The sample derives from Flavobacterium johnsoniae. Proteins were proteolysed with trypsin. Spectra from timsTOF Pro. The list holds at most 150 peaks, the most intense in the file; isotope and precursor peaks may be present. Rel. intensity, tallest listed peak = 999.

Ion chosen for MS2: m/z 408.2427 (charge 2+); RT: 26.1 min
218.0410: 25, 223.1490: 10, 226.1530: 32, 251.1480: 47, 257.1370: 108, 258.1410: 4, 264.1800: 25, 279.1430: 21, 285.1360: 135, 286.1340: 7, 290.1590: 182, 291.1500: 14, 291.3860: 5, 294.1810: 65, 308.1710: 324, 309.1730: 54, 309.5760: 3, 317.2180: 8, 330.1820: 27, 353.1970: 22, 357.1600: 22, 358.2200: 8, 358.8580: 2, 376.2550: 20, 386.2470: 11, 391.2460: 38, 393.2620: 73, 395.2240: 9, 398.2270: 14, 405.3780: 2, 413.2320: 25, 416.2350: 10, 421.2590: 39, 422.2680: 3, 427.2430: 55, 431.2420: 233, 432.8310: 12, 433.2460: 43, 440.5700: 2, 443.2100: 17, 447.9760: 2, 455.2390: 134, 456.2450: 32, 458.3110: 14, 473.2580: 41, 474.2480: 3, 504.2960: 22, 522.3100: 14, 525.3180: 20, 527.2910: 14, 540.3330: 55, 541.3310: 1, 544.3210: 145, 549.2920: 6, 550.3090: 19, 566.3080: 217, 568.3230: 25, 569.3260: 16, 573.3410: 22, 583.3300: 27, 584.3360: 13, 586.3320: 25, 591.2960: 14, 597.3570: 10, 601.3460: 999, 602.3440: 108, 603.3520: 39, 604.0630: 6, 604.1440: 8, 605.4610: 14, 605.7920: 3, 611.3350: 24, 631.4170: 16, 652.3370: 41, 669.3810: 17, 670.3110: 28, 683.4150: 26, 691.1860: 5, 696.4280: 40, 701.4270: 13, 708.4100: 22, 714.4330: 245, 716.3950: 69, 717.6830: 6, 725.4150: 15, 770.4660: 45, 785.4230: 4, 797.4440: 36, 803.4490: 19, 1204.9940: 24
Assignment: TLGLHFK (0.99)
Modifications: none
Formula: C39H62N10O9
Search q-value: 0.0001
Observed mass: 814.471 Da
Labelled peaks:
- y5, 601.35
- int. GLH, 308.17
- y6, 714.43
- y3, 431.24
- y4, 544.32
- int. HF, 285.14
- int. GLHF, 455.24
- y5 13C, 602.34
- y2, 294.18
- int. GLH 13C, 309.17
- int. LGLH, 421.26
- y5 13C2, 603.35
- int. GLHF 13C, 456.25
- y3-18, 413.23
- b5-18, 504.30
- b6, 669.38
- b5, 522.31
- y4-17, 527.29